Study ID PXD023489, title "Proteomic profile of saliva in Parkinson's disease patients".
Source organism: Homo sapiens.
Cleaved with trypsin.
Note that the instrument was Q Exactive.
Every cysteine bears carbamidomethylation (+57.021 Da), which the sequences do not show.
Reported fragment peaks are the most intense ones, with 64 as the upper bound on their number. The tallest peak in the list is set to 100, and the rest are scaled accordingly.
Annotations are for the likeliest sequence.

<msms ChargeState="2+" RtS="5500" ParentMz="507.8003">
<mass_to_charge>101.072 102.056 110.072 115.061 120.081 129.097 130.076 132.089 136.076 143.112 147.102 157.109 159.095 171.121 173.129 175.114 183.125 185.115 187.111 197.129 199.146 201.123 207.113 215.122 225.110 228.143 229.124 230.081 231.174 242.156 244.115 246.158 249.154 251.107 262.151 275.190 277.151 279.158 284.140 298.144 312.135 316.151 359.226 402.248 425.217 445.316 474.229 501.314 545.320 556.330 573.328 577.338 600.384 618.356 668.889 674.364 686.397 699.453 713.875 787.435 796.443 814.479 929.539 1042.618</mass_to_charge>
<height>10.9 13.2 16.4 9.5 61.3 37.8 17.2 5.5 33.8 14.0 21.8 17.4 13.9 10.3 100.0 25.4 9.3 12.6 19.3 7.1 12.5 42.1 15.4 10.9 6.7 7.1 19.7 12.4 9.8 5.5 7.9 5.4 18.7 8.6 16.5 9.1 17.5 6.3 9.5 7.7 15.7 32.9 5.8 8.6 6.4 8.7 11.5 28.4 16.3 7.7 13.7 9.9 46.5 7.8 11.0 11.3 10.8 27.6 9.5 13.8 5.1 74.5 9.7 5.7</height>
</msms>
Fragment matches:
- 402.248: y3
- 501.314: y4
- 600.384: y5
- 699.453: y6
- 814.479: y7
- 201.123: b2
- 316.151: b3
- 157.109: y1-18
- 298.144: b3-18
- 173.129: a2
Candidate: SLDVVVNLR (0.99)
Mods: none | Molecular formula: C44H79N13O14 | Error: -0.9 ppm | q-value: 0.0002 | Termini: one end was not made by the enzyme | Order taken from the database: S1-L2, N7-R9